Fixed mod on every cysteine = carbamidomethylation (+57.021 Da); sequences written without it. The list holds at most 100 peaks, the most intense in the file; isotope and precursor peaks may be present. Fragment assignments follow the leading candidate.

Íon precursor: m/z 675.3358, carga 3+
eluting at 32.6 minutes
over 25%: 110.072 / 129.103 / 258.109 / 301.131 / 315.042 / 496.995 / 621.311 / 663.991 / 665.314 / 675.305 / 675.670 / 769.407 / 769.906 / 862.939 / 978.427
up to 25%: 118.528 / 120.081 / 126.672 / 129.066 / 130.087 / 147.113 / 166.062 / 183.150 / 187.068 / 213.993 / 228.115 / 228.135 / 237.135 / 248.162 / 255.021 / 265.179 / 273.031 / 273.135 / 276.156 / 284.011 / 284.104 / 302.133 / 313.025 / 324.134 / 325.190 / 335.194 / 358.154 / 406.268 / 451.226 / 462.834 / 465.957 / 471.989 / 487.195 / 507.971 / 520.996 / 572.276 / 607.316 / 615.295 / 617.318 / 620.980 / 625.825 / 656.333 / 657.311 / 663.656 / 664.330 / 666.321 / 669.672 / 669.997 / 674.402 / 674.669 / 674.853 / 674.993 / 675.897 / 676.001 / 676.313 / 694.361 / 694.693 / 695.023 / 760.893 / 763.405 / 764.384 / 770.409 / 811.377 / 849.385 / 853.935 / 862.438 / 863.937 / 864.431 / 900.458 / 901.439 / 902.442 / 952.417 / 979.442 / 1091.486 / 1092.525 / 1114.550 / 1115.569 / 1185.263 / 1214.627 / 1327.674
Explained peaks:
  147.113 y1
  248.162 y2
  335.194 y3
  665.314 y6
  764.384 y7
  901.439 y8
  451.226 y8²⁺
  1114.550 y10
  607.316 y11²⁺
  1327.674 y12
  769.407 y14²⁺
  862.438 y16²⁺
  620.980 y17³⁺
  301.131 b2
  358.154 b3
  487.195 b4
  811.377 b7
  129.103 y1-H2O
  130.087 y1-NH3
  760.893 y14-NH3²⁺
  273.135 a2
  324.134 int(HGE)
  325.190 int(PLN)
  110.072 Imm-H
  302.133 b2 isotope
  621.311 y17³⁺ isotope
  666.321 y6 isotope
  769.906 y14²⁺ isotope
  770.409 y14²⁺ 2nd isotope
  862.939 y16²⁺ isotope
  902.442 y8 isotope
Assignment: YHGEPLNVNVHVTNN(deam)STK
Assignment confidence: low, 60%
Alternative assignments: YHGEPLNVNVHVTN(deam)NSTK (very low, 35%)
The peaks do not settle the modification site.
From protein: Beta-arrestin-2 (ARRB2, P32121); Protein positions: 210-227; Species: Homo sapiens

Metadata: The specimen is from Homo sapiens. How were the ions fragmented? By HCD.